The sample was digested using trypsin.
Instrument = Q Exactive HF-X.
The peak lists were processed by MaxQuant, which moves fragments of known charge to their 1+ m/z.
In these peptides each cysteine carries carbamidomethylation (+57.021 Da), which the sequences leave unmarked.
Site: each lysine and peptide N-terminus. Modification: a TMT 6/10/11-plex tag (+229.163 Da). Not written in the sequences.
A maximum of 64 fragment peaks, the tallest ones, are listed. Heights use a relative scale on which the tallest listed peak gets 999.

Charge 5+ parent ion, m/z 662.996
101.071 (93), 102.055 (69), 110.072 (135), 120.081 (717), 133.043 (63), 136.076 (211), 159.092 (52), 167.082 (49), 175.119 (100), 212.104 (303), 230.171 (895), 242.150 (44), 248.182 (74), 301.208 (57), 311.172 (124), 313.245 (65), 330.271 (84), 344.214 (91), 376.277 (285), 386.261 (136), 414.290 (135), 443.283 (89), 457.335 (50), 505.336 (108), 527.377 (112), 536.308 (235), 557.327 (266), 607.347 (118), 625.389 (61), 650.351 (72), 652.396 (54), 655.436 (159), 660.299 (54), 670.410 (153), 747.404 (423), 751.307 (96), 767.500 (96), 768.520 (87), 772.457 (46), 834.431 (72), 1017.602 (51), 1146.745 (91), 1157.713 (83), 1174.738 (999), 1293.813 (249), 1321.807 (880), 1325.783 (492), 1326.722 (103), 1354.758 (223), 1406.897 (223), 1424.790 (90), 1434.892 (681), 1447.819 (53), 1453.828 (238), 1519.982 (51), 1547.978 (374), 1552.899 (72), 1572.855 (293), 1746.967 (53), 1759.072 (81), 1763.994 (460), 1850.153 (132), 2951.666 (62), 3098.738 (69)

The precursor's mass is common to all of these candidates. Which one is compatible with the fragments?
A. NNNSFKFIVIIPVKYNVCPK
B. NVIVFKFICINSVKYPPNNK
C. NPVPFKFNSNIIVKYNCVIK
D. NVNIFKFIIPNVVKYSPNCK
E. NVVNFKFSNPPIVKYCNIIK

The answer is D, NVNIFKFIIPNVVKYSPNCK.

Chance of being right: 99%
Fragment matches:
b6	1174.738
intact tag	230.171
b7	1321.807
immonium F	120.081
b8	1434.892
y11	1763.994
y4	747.404
b9	1547.978
internal PN	212.104
y1	376.277
b3	557.327
a7	1293.813
y8	1453.828
y2	536.308
y7	1354.758
a8	1406.897
immonium Y	136.076
b4	670.410
internal PNV	311.172
internal FK	505.336
internal PNVVK	767.500
b1	344.214
a6	1146.745
b2	443.283
b11	1759.072
y5	834.431
y3	650.351
y9	1552.899
immonium C(cam)	133.043
b4-H2O	652.396
y11-NH3	1746.967
a9	1519.982
internal VK	457.335